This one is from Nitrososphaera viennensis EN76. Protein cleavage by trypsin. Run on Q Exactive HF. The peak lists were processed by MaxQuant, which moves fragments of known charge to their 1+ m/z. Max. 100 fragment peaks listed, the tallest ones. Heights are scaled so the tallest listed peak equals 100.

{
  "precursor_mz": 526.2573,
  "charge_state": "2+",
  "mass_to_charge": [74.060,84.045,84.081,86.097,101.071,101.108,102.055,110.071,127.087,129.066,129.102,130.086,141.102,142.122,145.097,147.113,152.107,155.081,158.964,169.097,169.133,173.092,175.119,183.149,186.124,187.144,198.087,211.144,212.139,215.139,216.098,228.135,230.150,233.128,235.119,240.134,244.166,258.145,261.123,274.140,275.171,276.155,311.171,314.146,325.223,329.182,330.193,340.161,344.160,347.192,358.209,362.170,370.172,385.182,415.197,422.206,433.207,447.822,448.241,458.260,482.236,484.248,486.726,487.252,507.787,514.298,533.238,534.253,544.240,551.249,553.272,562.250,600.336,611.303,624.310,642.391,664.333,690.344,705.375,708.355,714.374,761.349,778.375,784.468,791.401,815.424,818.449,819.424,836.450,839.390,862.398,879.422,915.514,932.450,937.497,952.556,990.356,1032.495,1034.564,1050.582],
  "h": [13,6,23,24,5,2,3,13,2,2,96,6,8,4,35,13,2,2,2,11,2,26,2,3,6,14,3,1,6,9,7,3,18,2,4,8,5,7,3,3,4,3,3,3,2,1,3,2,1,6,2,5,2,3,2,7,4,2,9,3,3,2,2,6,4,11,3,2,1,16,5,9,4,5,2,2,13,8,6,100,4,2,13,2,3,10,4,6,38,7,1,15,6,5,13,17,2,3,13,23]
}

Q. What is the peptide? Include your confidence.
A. TATNIEM[Oxidation]QK [very high]

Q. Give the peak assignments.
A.
- 147.113: y1
- 275.171: y2
- 422.206: y3
- 551.249: y4
- 664.333: y5
- 778.375: y6
- 879.422: y7
- 173.092: b2
- 274.140: b3
- 129.102: y1-H2O
- 130.086: y1-NH3
- 258.145: y2-NH3
- 358.209: y3-CH4SO
- 487.252: y4-CH4SO
- 533.238: y4-H2O
- 600.336: y5-CH4SO
- 714.374: y6-CH4SO
- 761.349: y6-NH3
- 815.424: y7-CH4SO
- 862.398: y7-NH3
- 932.450: y8-H2O
- 155.081: b2-H2O
- 370.172: b4-H2O
- 74.060: a1
- 145.097: a2
- 311.171: int TNI-H2O
- 329.182: int TNI
- 84.045: Imm-E-H2O
- 84.081: Imm-K-NH3
- 86.097: Imm-L/I
- 101.071: Imm-Q
- 101.108: Imm-K
- 102.055: Imm-E

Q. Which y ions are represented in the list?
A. y1, y2, y3, y4, y5, y6 and y7.